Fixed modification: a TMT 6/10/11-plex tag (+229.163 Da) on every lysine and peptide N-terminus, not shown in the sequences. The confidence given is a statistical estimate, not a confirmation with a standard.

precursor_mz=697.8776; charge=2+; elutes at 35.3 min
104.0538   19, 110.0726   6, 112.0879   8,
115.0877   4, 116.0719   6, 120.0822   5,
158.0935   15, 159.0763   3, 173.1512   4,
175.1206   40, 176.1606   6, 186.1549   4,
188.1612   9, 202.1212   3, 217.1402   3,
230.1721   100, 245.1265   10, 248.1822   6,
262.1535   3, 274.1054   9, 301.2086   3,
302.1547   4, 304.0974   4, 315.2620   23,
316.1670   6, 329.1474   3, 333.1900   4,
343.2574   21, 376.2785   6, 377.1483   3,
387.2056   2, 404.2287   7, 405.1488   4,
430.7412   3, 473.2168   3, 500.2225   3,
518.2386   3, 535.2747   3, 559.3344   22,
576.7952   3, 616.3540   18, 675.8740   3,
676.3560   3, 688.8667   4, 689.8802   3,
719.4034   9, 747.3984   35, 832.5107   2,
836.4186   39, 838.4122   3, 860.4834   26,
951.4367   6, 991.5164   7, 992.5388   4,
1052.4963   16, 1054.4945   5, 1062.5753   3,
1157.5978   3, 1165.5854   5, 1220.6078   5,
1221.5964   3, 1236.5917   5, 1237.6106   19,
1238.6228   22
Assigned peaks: 175.12 y1+ +R | 262.15 y2+ +S | 333.19 y3+ +A | 404.23 y4+ +A | 535.27 y5+ +M | 836.42 y8+ +GML | 1052.50 y10+ +TD | 343.26 b1+ +I | 559.33 b3+ +TD | 616.35 b4+ +G | 747.40 b5+ +M | 860.48 b6+ +L | 991.52 b7+ +M | 158.09 y1-NH3+ | 245.13 y2-NH3+ | 316.17 y3-NH3+ | 387.21 y4-NH3+ | 518.24 y5-NH3+ | 315.26 a1+ | 719.40 a5+ | 688.87 parent-H2O++ | 159.08 internal AS | 274.11 internal TDG | 302.15 internal GML | 304.10 internal DGM | 405.15 internal TDGM | 104.05 M immonium | 112.09 R-NH3 immonium | 230.17 tag ion
Top hit: ITDGMLMAASR [99%]
Elemental formula: C55[13C]4H104N15[15N]O18S2
Precursor error: +10.5 ppm
Cleavages seen: 9 of 10
Measured neutral mass: 1393.741 Da
Residues the ladder does not order: T2-D3

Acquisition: Digestion of the proteins employed trypsin. Fragment ions were generated by HCD.